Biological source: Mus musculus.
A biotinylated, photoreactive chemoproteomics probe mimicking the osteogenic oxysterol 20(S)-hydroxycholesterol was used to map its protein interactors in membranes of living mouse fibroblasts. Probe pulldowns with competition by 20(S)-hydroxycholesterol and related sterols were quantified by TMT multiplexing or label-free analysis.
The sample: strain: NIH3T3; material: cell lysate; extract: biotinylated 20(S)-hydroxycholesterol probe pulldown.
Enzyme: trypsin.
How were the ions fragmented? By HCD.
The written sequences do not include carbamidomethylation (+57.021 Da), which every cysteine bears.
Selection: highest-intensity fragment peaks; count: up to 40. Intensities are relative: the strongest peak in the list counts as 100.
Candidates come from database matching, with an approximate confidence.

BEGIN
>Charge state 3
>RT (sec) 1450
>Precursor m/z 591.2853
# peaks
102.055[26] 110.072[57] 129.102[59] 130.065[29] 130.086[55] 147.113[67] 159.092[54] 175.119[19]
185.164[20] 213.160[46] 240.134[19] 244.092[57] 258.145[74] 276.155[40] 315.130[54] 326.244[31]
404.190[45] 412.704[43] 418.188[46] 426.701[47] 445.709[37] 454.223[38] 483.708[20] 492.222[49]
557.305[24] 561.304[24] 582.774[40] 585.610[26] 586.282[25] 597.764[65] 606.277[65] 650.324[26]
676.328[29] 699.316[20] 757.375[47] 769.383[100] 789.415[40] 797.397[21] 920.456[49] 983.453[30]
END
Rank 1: unassigned